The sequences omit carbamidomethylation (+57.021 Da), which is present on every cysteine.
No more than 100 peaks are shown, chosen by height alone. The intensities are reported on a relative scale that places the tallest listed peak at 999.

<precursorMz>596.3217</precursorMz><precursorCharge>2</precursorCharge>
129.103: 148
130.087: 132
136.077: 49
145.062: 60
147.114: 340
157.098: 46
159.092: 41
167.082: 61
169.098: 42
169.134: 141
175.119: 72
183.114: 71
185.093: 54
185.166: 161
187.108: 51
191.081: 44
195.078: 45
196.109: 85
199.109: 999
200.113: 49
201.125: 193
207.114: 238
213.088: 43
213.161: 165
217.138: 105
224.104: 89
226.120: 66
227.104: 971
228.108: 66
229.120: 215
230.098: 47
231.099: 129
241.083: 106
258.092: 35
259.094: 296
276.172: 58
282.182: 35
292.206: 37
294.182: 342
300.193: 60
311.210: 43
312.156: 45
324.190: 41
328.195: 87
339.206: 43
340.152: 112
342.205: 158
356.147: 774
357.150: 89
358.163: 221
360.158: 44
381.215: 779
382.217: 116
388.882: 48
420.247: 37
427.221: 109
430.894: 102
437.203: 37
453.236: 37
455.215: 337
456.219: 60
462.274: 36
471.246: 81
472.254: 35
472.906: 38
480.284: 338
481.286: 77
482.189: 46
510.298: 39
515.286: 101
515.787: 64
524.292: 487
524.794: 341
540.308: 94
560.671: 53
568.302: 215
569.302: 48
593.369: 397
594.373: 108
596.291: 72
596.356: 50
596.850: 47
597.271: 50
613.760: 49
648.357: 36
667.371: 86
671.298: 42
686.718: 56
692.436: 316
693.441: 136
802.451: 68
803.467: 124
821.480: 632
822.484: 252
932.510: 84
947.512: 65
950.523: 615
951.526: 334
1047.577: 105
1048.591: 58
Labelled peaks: 147.114 y1 +K; 294.182 y2 +F; 381.215 y3 +S; 480.284 y4 +V; 593.369 y5 +L; 692.436 y6 +V; 821.480 y7 +E; 950.523 y8 +E; 1047.577 y9 +P; 524.292 y9^2+; 145.062 b2 +GS; 129.103 y1-H2O; 130.087 y1-NH3; 276.172 y2-H2O; 462.274 y4-H2O; 803.467 y7-H2O; 932.510 y8-H2O; 515.286 y9-H2O^2+; 224.104 b3-H2O; 482.189 b5-H2O; 282.182 internal LVS-H2O; 300.193 internal LVS; 340.152 internal EEV-H2O; 342.205 internal EVL; 356.147 internal PEE; 358.163 internal EEV; 455.215 internal PEEV; 471.246 internal EEVL; 568.302 internal PEEVL; 667.371 internal PEEVLV; 357.150 internal PEE 13C; 382.217 y3 13C; 456.219 internal PEEV 13C; 472.254 internal EEVL 13C; 481.286 y4 13C; 515.787 y9-H2O^2+ 13C; 524.794 y9^2+ 13C; 569.302 internal PEEVL 13C; 594.373 y5 13C; 693.441 y6 13C; 822.484 y7 13C; 951.526 y8 13C
Call: GSPEEVLVSFK
Confidence: near certain
Chemical formula: C54H86N12O18
Calculated monoisotopic mass: 1190.6183 Da
Error: +8.8 ppm
Share of listed intensity explained: 59%
Backbone bonds with an ion: 9 of 10
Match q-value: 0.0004
Neutral mass: 1190.629 Da

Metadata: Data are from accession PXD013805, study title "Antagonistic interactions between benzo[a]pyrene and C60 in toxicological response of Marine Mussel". Species sampled: Mytilus galloprovincialis. The sample: material: digestive gland. The proteins had been digested by trypsin. Tandem mass spectra were obtained on LTQ Orbitrap Velos.